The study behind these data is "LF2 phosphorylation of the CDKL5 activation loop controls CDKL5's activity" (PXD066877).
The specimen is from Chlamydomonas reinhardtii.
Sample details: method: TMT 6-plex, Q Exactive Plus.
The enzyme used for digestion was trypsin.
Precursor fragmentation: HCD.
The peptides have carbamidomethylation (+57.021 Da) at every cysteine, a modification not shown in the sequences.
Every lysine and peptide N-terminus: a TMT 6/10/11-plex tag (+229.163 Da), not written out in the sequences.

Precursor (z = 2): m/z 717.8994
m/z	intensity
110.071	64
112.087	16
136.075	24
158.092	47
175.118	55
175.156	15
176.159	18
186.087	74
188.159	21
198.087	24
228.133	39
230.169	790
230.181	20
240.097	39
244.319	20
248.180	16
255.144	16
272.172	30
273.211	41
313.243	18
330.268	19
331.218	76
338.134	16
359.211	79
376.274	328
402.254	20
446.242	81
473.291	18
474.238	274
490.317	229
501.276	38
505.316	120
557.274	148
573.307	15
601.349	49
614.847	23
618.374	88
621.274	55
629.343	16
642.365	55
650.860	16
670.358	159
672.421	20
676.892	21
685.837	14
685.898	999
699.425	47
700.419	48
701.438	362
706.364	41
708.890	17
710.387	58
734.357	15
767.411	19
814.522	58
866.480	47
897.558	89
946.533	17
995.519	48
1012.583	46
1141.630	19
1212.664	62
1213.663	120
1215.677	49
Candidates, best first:
  EDM(ox)LPVEK	99%
Molecular formula: C57[13C]8H109N11[15N]2O20S | Calculated monoisotopic mass: 1433.7842 Da | Precursor mass error: +0.1 ppm | Intensity explained: 70%
Fragment annotation:
110.071	64	none
112.087	16	none
136.075	24	none
158.092	47	none
175.118	55	none
175.156	15	none
176.159	18	none
186.087	74	none
188.159	21	none
198.087	24	none
228.133	39	none
230.169	790	whole tag
230.181	20	none
240.097	39	none
244.319	20	none
248.180	16	none
255.144	16	none
272.172	30	none
273.211	41	none
313.243	18	none
330.268	19	none
331.218	76	a1
338.134	16	none
359.211	79	b1
376.274	328	y1
402.254	20	none
446.242	81	a2
473.291	18	none
474.238	274	b2
490.317	229	none
501.276	38	none
505.316	120	y2
557.274	148	b3-CH4SO
573.307	15	none
601.349	49	none
614.847	23	none
618.374	88	none
621.274	55	b3
629.343	16	none
642.365	55	none
650.860	16	none
670.358	159	b4-CH4SO
672.421	20	none
676.892	21	none
685.837	14	none
685.898	999	prec-CH4SO++
699.425	47	none
700.419	48	none
701.438	362	y4
706.364	41	a4
708.890	17	prec-H2O++
710.387	58	none
734.357	15	b4
767.411	19	b5-CH4SO
814.522	58	y5
866.480	47	b6-CH4SO
897.558	89	y6-CH4SO
946.533	17	none
995.519	48	b7-CH4SO
1012.583	46	y7-CH4SO
1141.630	19	none
1212.664	62	none
1213.663	120	none
1215.677	49	none